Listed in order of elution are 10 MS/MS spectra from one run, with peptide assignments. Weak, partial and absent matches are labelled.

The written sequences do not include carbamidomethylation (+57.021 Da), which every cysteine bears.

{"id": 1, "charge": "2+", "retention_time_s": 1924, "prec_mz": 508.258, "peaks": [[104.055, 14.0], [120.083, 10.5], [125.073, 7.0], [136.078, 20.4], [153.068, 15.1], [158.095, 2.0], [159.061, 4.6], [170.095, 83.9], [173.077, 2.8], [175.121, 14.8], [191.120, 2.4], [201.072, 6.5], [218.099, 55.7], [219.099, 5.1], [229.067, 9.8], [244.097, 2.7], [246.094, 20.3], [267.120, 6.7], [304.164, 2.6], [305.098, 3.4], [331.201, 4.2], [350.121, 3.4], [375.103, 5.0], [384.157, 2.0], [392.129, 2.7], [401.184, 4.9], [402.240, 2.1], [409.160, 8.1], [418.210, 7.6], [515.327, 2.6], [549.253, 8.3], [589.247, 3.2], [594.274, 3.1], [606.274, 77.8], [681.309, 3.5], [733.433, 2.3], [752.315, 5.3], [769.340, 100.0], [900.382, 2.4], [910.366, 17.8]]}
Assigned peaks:
  175.121 y1 +R
  158.095 y1-NH3
  120.083 imm(F)
Sequences that fit:
* FDLEQHAR | 60%

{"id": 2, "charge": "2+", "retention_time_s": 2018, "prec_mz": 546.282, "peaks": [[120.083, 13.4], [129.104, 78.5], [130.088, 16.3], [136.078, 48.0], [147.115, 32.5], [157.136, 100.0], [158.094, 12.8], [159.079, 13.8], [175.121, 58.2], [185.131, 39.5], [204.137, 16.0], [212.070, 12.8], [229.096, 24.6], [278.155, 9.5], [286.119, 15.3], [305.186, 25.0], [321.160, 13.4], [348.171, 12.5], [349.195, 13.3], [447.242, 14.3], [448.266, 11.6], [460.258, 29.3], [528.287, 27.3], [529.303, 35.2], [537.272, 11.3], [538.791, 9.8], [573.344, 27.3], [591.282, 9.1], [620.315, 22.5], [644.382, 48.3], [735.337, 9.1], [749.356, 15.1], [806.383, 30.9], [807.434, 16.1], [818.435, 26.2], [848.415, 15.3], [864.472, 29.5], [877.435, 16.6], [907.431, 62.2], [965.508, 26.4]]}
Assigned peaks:
  147.115 y1 +K
  278.155 y2 +M
  349.195 y3 +A
  448.266 y4 +V
  620.315 y6 +GD
  749.356 y7 +E
  806.383 y8 +G
  907.431 y9 +T
  185.131 b2 +AI
  129.104 y1-H2O
  130.088 y1-NH3
  157.136 a2
  537.272 p-H2O 2+
Sequences that fit:
* AITGEGDVAMK | 99%
Matched intensity: 42%
Order not fixed by the main ion series: A1-I2, G6-D7

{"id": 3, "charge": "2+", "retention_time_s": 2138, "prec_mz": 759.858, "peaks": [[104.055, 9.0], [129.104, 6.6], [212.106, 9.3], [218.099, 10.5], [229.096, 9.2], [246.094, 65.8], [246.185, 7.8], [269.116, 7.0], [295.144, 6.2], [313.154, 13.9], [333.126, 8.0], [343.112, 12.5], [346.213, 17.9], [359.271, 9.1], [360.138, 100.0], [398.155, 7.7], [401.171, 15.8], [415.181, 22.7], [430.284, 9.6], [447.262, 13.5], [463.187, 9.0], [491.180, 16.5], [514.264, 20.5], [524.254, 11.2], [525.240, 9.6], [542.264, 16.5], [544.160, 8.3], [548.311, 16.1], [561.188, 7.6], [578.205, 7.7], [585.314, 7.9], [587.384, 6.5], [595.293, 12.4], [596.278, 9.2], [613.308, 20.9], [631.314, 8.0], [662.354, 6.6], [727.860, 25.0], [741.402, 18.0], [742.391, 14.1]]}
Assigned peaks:
  104.055 imm(M)
Sequences that fit:
* TREGNDLYFEM(ox)K | 60%

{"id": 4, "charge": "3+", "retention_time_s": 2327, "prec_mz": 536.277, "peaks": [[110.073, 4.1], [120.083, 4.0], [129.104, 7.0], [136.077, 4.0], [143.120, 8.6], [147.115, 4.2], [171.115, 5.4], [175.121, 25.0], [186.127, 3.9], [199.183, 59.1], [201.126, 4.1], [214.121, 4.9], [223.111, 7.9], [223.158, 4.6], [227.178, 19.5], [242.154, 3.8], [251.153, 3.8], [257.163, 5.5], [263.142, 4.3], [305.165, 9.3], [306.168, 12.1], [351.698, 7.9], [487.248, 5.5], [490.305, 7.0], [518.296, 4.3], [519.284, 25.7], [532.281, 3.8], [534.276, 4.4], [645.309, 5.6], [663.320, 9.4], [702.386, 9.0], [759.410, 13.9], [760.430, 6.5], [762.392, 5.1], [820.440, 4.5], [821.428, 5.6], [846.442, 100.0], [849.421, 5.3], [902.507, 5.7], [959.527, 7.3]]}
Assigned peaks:
  147.115 y1 +K
  532.281 y5
  663.320 y6 +M
  762.392 y7 +V
  849.421 y8 +S
  645.309 b5
  129.104 y1-H2O
  201.126 y2-NH3
Sequences that fit:
* KMEQQLSVMENAAK | 90%
Matched intensity: 10%
Order not fixed by the main ion series: K1-Q5, E10-A13

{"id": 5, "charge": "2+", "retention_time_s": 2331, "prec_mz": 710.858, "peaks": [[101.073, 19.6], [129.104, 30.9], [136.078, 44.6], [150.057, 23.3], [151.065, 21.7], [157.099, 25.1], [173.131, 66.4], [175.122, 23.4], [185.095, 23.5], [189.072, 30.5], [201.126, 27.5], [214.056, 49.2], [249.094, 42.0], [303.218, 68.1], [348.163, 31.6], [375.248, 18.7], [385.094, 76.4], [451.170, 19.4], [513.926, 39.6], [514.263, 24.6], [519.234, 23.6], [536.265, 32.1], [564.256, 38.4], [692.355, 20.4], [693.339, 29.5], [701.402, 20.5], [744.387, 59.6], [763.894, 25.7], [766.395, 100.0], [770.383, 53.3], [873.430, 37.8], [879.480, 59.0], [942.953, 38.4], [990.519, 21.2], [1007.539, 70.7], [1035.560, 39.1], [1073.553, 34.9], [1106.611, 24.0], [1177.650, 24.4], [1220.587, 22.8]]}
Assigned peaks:
  744.387 y6
  873.430 y7 +E
  1073.553 y9 +SI
  1220.587 y10 +M(ox)
  201.126 b2 +TV
  348.163 b3 +M(ox)
  129.104 y1-H2O
  173.131 a2
Sequences that fit:
* TVM(ox)SIEPIEEEK | 90%
Matched intensity: 21%
Order not fixed by the main ion series: T1-V2, S4-I5, P7-K12

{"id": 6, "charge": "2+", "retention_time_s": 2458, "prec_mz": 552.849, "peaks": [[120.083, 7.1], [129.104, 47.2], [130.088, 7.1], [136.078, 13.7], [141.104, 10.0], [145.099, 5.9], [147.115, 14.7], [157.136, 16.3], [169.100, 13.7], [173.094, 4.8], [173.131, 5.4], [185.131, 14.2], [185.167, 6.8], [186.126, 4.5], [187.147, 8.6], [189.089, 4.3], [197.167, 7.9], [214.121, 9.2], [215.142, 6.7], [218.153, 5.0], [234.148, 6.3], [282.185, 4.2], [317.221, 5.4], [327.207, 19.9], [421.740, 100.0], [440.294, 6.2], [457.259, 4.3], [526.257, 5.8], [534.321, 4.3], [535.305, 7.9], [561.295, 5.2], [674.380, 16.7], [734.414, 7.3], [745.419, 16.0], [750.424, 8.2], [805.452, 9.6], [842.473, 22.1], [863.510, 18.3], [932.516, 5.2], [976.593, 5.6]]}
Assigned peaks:
  147.115 y1 +K
  234.148 y2 +S
  750.424 y7
  863.510 y8 +L
  976.593 y9 +I
  129.104 y1-H2O
  130.088 y1-NH3
  120.083 imm(F)
Sequences that fit:
* KILGAQFISK | 90%
Matched intensity: 23%
Order not fixed by the main ion series: G4-I8

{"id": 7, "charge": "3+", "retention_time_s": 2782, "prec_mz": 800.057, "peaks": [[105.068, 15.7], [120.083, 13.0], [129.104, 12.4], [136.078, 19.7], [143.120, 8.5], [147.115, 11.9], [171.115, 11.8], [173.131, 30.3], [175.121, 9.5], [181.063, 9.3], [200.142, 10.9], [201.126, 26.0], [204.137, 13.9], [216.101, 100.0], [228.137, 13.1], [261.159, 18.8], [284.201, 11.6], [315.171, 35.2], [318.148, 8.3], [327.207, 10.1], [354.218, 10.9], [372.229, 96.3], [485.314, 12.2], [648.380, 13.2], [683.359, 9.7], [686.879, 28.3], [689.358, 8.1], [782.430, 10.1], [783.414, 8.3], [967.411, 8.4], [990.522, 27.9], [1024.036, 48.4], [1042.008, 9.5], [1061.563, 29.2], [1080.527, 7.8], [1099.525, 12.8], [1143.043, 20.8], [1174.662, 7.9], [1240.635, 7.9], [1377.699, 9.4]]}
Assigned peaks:
  147.115 y1 +K
  204.137 y2 +G
  372.229 y4 +PA
  485.314 y5 +L
  648.380 y6 +Y
  1240.635 y12
  1377.699 y13 +H
  689.358 y13 2+
  1042.008 y19 2+
  1099.525 y20 2+ +D
  1143.043 y21 2+ +S
  201.126 b2 +IS
  129.104 y1-H2O
  354.218 y4-H2O
  173.131 a2
  136.078 imm(Y)
Sequences that fit:
* ISDGENEYIHTDGGYVYLPAGK | 90%
Matched intensity: 41%
Order not fixed by the main ion series: G4-I9, T11-V16, P19-A20

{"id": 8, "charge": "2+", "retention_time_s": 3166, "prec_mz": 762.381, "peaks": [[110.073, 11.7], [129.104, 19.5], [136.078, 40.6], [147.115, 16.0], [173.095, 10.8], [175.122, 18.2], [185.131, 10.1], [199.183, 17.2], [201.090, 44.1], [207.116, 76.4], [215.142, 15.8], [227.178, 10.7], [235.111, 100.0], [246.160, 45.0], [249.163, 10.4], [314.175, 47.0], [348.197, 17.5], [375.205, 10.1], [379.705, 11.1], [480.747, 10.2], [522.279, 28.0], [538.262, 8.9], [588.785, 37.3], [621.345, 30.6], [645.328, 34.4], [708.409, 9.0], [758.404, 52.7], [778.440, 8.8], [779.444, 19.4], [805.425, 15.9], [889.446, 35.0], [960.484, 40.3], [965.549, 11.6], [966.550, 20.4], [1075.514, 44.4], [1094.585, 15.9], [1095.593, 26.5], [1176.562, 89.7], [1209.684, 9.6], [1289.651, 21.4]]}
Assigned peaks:
  175.122 y1 +R
  246.160 y2 +A
  375.205 y3 +E
  522.279 y4 +F
  621.345 y5 +V
  758.404 y6 +H
  379.705 y6 2+
  889.446 y7 +M
  960.484 y8 +A
  480.747 y8 2+
  1075.514 y9 +D
  538.262 y9 2+
  1176.562 y10 +T
  588.785 y10 2+
  1289.651 y11 +I
  645.328 y11 2+
  235.111 b2 +AY
  348.197 b3 +I
  207.116 a2
  173.095 internal EA-CO
  201.090 internal EA
  215.142 internal IT
  110.073 imm(H)
  136.078 imm(Y)
Sequences that fit:
* AYITDAMHVFEAR | 99%
Matched intensity: 76%
Order not fixed by the main ion series: A1-Y2

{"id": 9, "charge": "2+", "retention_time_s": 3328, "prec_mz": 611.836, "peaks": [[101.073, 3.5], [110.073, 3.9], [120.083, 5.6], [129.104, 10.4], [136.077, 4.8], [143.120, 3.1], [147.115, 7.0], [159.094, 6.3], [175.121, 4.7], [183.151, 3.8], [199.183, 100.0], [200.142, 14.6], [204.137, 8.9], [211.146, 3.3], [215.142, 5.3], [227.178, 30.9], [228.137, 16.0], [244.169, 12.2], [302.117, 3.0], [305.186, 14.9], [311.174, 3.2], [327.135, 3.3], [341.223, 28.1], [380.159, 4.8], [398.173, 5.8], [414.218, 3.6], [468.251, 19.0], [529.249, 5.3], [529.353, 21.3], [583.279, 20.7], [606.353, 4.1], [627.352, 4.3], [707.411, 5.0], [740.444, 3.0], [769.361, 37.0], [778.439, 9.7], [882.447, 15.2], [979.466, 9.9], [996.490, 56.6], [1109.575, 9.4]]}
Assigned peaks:
  147.115 y1 +K
  769.361 y6
  882.447 y7 +L
  228.137 b2 +QV
  341.223 b3 +L
  129.104 y1-H2O
  101.073 a1
  200.142 a2
  136.077 imm(Y)
Sequences that fit:
* QVLLPM(ox)TNYK | 90%
Matched intensity: 26%
Order not fixed by the main ion series: Q1-V2, P5-Y9

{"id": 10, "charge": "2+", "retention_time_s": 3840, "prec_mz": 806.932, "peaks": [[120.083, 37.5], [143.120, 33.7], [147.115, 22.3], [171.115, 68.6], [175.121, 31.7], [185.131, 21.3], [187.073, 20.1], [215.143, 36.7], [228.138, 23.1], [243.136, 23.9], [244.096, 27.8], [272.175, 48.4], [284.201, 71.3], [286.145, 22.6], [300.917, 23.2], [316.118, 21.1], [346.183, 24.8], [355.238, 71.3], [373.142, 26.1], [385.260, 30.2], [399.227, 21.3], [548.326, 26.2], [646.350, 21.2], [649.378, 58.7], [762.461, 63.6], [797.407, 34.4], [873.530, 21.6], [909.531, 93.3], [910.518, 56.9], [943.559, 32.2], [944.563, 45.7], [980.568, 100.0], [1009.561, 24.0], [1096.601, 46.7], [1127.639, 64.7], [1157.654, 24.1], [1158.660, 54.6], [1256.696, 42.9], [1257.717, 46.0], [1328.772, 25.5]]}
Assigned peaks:
  175.121 y1 +R
  272.175 y2 +P
  385.260 y3 +L
  548.326 y4 +Y
  649.378 y5 +T
  762.461 y6 +L
  909.531 y7 +F
  980.568 y8 +A
  1127.639 y9 +F
  1256.696 y10 +E
  171.115 b2 +IG
  228.138 b3 +G
  143.120 a2
  187.073 internal GE
  215.143 internal LT
  244.096 internal GGE
  316.118 internal GEE
  373.142 internal GGEE
  120.083 imm(F)
Sequences that fit:
* IGGEEFAFLTYLPR | 99%
Matched intensity: 54%
Order not fixed by the main ion series: I1-G2
Looks chimeric with: AVIAVDVAILDEAIAK/2 at m/z 805.99, with y1 147.115, b3 284.201, b4 355.238, y6 646.350, y9 943.559, y11 1157.654

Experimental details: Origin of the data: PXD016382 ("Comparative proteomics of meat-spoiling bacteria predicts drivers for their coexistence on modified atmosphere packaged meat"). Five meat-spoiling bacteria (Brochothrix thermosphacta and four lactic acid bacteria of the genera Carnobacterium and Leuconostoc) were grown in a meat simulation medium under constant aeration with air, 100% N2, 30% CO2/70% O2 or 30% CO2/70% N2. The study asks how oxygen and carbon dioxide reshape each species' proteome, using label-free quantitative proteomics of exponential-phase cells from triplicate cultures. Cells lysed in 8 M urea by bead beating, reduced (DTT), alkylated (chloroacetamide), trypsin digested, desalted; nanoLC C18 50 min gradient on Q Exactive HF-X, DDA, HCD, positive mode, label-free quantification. Sample conditions: material: bacterial cells; medium: meat simulation medium; time: exponential growth phase. The proteins were cleaved with trypsin. MS2 spectra: HCD, acquired on Q Exactive HF-X.